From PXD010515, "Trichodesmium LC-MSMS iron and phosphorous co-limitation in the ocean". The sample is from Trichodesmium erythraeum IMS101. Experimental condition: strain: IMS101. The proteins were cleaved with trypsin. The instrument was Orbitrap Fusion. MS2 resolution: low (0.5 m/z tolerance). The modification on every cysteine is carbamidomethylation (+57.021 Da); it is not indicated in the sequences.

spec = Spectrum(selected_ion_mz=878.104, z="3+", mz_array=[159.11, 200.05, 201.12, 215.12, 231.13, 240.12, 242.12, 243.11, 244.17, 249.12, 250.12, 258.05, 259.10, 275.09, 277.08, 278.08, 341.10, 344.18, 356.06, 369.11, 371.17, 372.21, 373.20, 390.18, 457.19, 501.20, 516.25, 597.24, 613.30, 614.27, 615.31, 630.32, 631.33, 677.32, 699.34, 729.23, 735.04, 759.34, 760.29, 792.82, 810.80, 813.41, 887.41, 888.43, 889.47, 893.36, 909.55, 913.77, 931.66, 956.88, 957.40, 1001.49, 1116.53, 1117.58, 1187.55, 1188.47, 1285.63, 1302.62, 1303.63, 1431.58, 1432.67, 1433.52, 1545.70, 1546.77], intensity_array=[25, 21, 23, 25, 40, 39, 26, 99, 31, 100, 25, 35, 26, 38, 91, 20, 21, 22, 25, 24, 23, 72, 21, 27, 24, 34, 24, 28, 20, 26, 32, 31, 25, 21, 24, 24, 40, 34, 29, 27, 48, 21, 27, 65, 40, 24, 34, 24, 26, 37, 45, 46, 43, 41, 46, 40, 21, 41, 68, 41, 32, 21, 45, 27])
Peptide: EFLELAQQELEDADLEENQLKK (very strong)
Modifications: none; Formula: C114H182N28O43; Calculated mass: 2631.2916 Da; Intensity explained: 38%; Backbone bonds with an ion: 12 of 21; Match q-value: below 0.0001; Taxon: Trichodesmium erythraeum
Annotated peaks:
249.12 → a2
277.08 → b2
888.43 → y7
1001.49 → y8
1187.55 → y10
1116.53 → y9
1302.62 → y11
1431.58 → y12
889.47 → y7 isotope
1188.47 → y10 isotope
275.09 → y2
501.20 → b4-H2O or y8++
759.34 → y6
1432.67 → y12 isotope
630.32 → y5
390.18 → b3
614.27 → b5-H2O
516.25 → y4
371.17 → y3-NH3
813.41 → b7-H2O
613.30 → y5-NH3